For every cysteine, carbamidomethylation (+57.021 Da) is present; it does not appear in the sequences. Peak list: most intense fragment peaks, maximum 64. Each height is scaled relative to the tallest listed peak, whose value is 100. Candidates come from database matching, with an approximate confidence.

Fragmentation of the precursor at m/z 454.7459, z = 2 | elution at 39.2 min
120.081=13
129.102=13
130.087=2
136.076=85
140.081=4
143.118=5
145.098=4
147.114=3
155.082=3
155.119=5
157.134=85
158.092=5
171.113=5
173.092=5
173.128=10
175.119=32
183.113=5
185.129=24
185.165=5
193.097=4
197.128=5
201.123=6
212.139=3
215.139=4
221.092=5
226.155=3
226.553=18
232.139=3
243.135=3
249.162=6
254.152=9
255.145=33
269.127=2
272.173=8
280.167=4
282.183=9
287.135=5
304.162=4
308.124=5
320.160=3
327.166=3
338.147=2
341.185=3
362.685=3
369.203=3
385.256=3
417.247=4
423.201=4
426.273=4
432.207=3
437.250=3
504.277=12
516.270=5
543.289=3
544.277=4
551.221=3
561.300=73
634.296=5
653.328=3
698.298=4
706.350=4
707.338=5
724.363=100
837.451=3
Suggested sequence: ALYGSLER
Confidence in the match: possible
Competing matches: ALYGSIER (possible)
Leucine and isoleucine cannot be told apart here.
Observed mass: 907.477 Da
Assignments (first sequence): 724.36 (y6+), 136.08 (immonium Y), 157.13 (a2+), 561.30 (y5+), 175.12 (y1+), 185.13 (b2+), 504.28 (y4+), 173.13 (internal SL-CO), 201.12 (internal SL), 158.09 (y1-NH3+), 221.09 (internal YG), 707.34 (y6-NH3+), 183.11 (internal SL-H2O), 287.14 (y2-NH3+), 308.12 (internal YGS), 706.35 (y6-H2O+), 304.16 (y2+), 544.28 (y5-NH3+), 215.14 (internal LE-CO), 193.10 (internal YG-CO), 417.25 (y3+), 362.69 (y6++), 543.29 (y5-H2O+), 243.14 (internal LE), 837.45 (y7+)

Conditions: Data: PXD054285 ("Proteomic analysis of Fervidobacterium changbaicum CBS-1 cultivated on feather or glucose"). Source species: Fervidobacterium changbaicum. Digest: trypsin. Data acquired on Orbitrap Exploris 480.